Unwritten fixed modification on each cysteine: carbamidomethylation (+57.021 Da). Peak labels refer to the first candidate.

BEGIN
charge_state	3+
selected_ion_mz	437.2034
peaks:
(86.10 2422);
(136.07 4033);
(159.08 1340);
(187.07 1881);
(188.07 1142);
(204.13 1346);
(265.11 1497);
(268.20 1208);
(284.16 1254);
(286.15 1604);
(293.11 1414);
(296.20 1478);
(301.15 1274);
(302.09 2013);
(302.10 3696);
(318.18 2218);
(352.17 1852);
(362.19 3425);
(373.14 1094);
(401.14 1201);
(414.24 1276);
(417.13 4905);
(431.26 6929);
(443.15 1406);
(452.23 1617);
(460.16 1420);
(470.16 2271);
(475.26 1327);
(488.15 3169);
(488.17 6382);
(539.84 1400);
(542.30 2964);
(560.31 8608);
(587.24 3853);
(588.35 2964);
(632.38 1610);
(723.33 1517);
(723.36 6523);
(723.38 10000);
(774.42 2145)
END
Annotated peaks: 204.13 (y2), 318.18 (y3), 431.26 (y4), 560.31 (y5), 723.36 (y6), 362.19 (y6^2), 187.07 (b2), 302.10 (b3), 417.13 (b4), 488.17 (b5), 587.24 (b6), 301.15 (y3-17), 414.24 (y4-17), 542.30 (y5-18), 470.16 (b5-18), 159.08 (a2), 293.11 (internal YE), 373.14 (internal ADDA), 86.10 (immonium L/I), 136.07 (immonium Y)
Hits: {"DADDAVYELNGK": "99%"}
Elemental formula: C55H84N14O23; Monoisotopic mass: 1308.5834 Da; Observed mass: 1308.588 Da; Residues the ladder does not order: D1-A2, G11-K12

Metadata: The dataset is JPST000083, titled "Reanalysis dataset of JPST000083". The sample comes from Homo sapiens. Sample conditions: strain: 414C2 induced pluripotent stem cell line; material: cells. The proteins were cleaved with trypsin. The instrument was TripleTOF 5600.